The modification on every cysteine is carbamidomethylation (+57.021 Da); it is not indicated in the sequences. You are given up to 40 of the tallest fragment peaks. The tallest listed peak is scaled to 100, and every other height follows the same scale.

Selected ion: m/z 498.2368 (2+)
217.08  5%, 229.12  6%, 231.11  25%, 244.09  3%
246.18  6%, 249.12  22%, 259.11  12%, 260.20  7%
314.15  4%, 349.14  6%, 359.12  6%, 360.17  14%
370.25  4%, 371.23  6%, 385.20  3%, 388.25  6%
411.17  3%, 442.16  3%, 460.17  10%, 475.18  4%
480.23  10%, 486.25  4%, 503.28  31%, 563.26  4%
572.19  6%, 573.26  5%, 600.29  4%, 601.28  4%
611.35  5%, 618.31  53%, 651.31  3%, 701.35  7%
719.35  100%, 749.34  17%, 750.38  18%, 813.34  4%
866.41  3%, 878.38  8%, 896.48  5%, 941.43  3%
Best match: EFTDDQLK [very high, 99%]
PTMs: none
Chemical formula: C43H66N10O17
Error: -1.7 ppm
Share of listed intensity explained: 61%
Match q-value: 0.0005
Annotated peaks:
y2: 260.20
y3: 388.25
y4: 503.28
y5: 618.31
y6: 719.35
y3-H2O: 370.25
y3-NH3: 371.23
y4-NH3: 486.25
y5-H2O: 600.29
y5-NH3: 601.28
y6-H2O: 701.35
b2-H2O: 259.11
b4-H2O: 475.18
a2: 249.12
internal DQ: 244.09
internal DDQ: 359.12

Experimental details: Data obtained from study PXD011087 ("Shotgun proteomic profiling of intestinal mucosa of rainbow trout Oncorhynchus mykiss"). The sample was sourced from Oncorhynchus mykiss. Experimental condition: material: posterior intestinal mucosa; treatment: mock exposure (sterile tryptic soya broth); time: 3 days post exposure; extract: FASP tryptic digest. The enzyme used for digestion was trypsin. What were the spectra measured on? TripleTOF 5600.